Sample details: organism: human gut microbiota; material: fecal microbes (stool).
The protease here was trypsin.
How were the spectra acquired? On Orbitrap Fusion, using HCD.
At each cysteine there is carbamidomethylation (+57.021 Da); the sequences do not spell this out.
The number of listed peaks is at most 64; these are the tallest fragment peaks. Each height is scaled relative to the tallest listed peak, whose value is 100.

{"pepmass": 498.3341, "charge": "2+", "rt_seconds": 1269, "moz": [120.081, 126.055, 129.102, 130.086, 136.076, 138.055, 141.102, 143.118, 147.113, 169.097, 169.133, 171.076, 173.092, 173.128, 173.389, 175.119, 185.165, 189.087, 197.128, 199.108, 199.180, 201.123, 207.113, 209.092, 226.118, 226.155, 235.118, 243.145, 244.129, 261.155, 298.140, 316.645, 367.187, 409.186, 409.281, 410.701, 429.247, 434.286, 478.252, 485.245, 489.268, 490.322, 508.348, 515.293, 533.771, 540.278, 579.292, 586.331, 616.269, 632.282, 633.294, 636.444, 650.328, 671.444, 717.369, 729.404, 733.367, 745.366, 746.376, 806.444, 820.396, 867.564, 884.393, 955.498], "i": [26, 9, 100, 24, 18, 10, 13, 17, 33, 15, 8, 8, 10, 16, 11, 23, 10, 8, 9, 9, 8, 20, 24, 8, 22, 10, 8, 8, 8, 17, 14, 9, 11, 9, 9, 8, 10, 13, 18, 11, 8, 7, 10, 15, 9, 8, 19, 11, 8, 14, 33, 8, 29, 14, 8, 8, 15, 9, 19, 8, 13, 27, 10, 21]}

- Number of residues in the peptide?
  Residue count: 9.

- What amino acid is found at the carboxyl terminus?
  That is lysine (K).

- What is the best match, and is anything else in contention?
  KPVVLVVNK
How sure: confident, 99%

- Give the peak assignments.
  129.102 y1-H2O, 130.086 y1-NH3, 147.113 y1, 226.155 b2, 243.145 y2-H2O, 244.129 y2-NH3, 261.155 y2, 434.286 y8++, 636.444 b6, 671.444 y6, 867.564 y8
Probably co-isolated: ISM(ox)AGLSM(ox)R (2+), giving 175.119 y1, 201.123 b2, 409.186 y3, 579.292 y5, 650.328 y6, 884.393 y8